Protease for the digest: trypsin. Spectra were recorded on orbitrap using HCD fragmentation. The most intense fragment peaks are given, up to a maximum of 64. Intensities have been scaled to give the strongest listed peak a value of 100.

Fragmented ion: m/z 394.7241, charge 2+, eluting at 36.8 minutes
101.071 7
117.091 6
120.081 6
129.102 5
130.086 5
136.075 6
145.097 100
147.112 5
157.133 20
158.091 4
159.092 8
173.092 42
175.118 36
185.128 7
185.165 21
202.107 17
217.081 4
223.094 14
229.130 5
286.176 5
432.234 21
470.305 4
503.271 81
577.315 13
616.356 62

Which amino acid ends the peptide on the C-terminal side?
R (arginine).

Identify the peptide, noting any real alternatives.
  TAIAWAR [fairly high]

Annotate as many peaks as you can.
m/z 175.118: y1
m/z 432.234: y3
m/z 503.271: y4
m/z 616.356: y5
m/z 173.092: b2
m/z 286.176: b3
m/z 158.091: y1-17
m/z 229.130: y2-17
m/z 145.097: a2
m/z 157.133: internal-AI-28
m/z 185.128: internal-AI
m/z 159.092: imm(W)

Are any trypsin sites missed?
No site was missed.